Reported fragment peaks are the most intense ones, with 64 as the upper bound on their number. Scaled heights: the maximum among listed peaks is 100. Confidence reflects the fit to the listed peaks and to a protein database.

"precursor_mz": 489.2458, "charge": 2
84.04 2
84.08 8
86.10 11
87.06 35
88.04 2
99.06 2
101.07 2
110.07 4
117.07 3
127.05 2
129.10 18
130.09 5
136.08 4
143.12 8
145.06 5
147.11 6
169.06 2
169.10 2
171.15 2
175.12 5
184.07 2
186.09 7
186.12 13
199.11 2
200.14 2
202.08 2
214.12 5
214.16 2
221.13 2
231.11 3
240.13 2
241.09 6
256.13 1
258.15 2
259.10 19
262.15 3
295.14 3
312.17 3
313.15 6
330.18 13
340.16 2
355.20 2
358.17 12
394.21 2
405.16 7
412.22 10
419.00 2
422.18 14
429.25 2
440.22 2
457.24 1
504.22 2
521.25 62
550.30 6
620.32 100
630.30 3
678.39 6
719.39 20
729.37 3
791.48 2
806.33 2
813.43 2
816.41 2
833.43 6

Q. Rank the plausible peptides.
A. GSNVVVC[Carbamidomethyl]SR
Probability: 99%

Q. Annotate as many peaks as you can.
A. 87.06 is imm N, 117.07 is a2, 127.05 is b2-18, 145.06 is b2, 175.12 is y1, 184.07 is SN-18 internal, 186.12 is NV-28 internal, 202.08 is SN internal, 214.12 is NV internal, 231.11 is a3, 241.09 is b3-18, 259.10 is b3, 262.15 is y2, 330.18 is a4, 340.16 is b4-18, 358.17 is b4, 405.16 is y3-17, 422.18 is y3, 429.25 is a5, 440.22 is b5-17, 457.24 is b5, 504.22 is y4-17, 521.25 is y4, 620.32 is y5, 719.39 is y6, 816.41 is y7-17, 833.43 is y7

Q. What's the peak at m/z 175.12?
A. Ion y1 is the peak at m/z 175.12: the last residue (R), charge 1+.

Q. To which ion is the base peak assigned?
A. m/z 620.32: y5, the last 5 residues (VVCSR), charge 1+.

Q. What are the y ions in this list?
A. y1, y2, y3, y4, y5, y6 and y7.